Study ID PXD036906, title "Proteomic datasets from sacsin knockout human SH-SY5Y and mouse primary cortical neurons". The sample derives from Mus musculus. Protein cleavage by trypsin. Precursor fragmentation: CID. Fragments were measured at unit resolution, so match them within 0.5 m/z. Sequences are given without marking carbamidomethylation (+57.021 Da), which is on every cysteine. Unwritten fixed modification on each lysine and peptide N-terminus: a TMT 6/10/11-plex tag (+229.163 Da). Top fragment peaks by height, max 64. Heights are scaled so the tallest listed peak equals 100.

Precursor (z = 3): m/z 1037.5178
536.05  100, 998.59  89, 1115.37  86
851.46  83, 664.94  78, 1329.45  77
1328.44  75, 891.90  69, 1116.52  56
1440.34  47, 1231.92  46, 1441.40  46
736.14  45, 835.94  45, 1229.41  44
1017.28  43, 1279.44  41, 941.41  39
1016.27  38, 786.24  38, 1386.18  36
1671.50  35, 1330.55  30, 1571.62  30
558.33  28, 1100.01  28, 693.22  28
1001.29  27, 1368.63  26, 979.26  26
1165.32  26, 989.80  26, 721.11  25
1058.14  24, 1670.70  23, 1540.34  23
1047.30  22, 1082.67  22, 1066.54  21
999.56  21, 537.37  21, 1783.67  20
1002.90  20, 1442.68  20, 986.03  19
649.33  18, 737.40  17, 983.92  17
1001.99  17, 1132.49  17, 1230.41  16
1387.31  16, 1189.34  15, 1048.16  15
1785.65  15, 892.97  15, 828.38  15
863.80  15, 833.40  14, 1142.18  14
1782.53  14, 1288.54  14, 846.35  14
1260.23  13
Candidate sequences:
  LSGMLDGLVNVGWVDCDAQDSLCK (firm)
Mods: only the fixed ones
Chemical formula: C127[13C]8H218N32[15N]2O43S3
Calculated monoisotopic mass: 3109.5288 Da
Matched intensity: 57%
Bond coverage: 14 of 23
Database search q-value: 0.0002
Source protein: DnaJ homolog subfamily C member 10 (Dnajc10, Q9DC23)
Position in protein: 279-302
Organism: Mus musculus
Observed mass: 3109.532 Da
Residues whose order the peaks leave open: L1-D6, G7-L8, D17-A18, Q19-D20, C23-K24
Fragment annotation:
y2	536.05
b9^2	558.33
b12^2	693.22
y4	736.14
b13^2	786.24
b14^2	835.94
b6	846.35
y12^2	863.80
y13^2	891.90
y14^2	941.41
y6	979.26
y15^2	998.59
b8	1016.27
b18^2	1066.54
b9	1115.37
b9 iso1	1116.52
y8	1165.32
b10	1229.41
b10 iso1	1230.41
b21^2	1231.92
b11	1328.44
b11 iso1	1329.45
y10	1440.34
y10 iso1	1441.40
b13	1571.62
b14	1670.70
y13	1782.53
b15	1785.65